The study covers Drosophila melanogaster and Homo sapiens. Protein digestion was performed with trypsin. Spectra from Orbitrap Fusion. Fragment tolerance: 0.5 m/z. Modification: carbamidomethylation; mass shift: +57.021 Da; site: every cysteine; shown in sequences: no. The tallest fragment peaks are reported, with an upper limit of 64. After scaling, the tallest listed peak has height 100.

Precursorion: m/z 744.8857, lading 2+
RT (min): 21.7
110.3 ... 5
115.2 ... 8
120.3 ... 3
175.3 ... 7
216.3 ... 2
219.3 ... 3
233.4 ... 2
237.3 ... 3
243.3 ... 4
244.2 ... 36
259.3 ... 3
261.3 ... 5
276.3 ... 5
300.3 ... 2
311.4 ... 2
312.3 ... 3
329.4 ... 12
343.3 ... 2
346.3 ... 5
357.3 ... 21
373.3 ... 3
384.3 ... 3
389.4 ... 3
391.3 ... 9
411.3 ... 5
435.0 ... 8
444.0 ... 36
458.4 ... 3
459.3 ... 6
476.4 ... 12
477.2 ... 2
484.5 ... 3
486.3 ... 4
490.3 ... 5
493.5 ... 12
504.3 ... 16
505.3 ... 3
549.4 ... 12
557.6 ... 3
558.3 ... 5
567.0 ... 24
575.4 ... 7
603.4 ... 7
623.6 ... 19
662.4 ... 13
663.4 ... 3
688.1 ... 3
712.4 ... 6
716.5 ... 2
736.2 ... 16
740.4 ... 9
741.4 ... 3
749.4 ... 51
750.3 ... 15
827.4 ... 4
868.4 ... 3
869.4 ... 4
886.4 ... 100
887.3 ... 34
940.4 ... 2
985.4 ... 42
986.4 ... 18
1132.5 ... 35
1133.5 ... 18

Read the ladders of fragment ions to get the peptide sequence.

Precursor at m/z 744.8857 and 2+, hence neutral mass 1487.757 Da.

In the y series, reading runs from the C-terminus and begins at water plus a proton (19.018):
y1 175.3: +156.3 = R
y2 276.3: +101.0 = T
y3 389.4: +113.1 = L/I
y4 549.4: +160.0 = C(+57.02)
y5 662.4: +113.0 = L/I
y6 749.4: +87.0 = S
y7 886.4: +137.0 = H
y8 985.4: +99.0 = V
y9 1132.5: +147.1 = F
Going from the last y ion to the whole peptide (MH+): 356.3 = an unresolved gap

Starting from a proton (1.007), the b series reads from the N-terminus:
b? 115.2: +114.2 = tentatively N, or G + G
b? 244.2: +129.0 = E
b? 357.3: +113.1 = L/I
b? 504.3: +147.0 = F
b? 603.4: +99.1 = V
b? 740.4: +137.0 = H
b? 827.4: +87.0 = S
b? 940.4: +113.0 = L/I

Putting the steps together: <114.2>ELFVHSLCLTR. This is not a full sequence. L stands for leucine or isoleucine, which have the same mass.

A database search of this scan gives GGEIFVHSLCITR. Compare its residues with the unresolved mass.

114.2 = GG (calculated 114.043)
The peptide's calculated mass is 1487.755 Da.

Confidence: near certain
Peak assignments: 110.3 H immonium, 115.2 b2, 120.3 F immonium, 175.3 y1, 216.3 a3, 244.2 b3, 259.3 y2-NH3, 276.3 y2, 329.4 a4, 357.3 b4, 389.4 y3, 444.0 y7 2+, 476.4 a5, 486.3 b5-H2O, 493.5 y8 2+, 504.3 b5, 505.3 b5 isotope, 549.4 y4, 567.0 y9 2+, 575.4 a6, 603.4 b6, 623.6 y10 2+, 662.4 y5, 663.4 y5 isotope, 688.1 y11 2+, 712.4 a7, 716.5 y12 2+, 736.2 prec-H2O 2+, 740.4 b7, 741.4 b7 isotope, 749.4 y6, 750.3 y6 isotope, 827.4 b8, 868.4 y7-H2O, 869.4 y7-NH3, 886.4 y7, 887.3 y7 isotope, 940.4 b9, 985.4 y8, 986.4 y8 isotope, 1132.5 y9, 1133.5 y9 isotope